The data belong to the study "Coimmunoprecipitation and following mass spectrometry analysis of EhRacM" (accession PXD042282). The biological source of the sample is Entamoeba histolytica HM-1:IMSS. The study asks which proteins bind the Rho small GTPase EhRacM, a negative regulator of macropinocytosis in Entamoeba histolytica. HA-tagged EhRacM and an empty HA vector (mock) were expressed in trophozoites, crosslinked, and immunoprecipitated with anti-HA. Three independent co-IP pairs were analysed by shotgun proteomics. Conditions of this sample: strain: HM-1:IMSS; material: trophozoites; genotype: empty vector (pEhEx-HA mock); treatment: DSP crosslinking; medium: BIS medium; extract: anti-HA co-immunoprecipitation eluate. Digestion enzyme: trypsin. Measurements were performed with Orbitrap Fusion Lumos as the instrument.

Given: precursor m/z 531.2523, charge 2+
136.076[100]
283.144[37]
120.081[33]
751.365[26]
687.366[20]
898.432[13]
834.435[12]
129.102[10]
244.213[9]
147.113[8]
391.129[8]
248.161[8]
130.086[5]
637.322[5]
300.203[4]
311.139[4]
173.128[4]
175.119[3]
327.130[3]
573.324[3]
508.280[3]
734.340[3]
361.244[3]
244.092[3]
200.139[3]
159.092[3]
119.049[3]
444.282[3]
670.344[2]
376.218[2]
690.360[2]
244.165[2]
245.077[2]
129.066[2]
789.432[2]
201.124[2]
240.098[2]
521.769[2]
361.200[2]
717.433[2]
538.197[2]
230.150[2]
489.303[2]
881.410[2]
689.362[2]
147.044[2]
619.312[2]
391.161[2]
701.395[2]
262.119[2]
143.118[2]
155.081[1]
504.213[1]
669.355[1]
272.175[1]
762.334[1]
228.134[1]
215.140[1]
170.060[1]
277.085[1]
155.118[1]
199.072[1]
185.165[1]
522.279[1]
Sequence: YFNEM(ox)ITK (secure, 99%)
Mods: oxidation on M5
Elemental formula: C48H72N10O15S
Calculated mass: 1060.4899 Da
Precursor mass error: +0.1 ppm
Explained intensity: 81%
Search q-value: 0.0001
Protein's organism: Entamoeba histolytica
Observed mass: 1060.490 Da
Annotated peaks: 120.08 is imm. F, 129.10 is y1-H2O, 130.09 is y1-NH3, 136.08 is imm. Y, 147.11 is y1, 215.14 is internal-IT, 230.15 is y2-H2O, 244.09 is internal-NE, 248.16 is y2, 262.12 is internal-FN, 277.09 is internal-EM(ox), 283.14 is a2, 311.14 is b2, 361.24 is y3, 391.13 is internal-NEM(ox), 391.16 is internal-FNE, 444.28 is y4-CH4SO, 504.21 is internal-NEM(ox)I, 508.28 is y4, 538.20 is internal-FNEM(ox), 573.32 is y5-CH4SO, 619.31 is y5-H2O, 637.32 is y5, 687.37 is y6-CH4SO, 734.34 is y6-NH3, 751.37 is y6, 834.44 is y7-CH4SO, 881.41 is y7-NH3, 898.43 is y7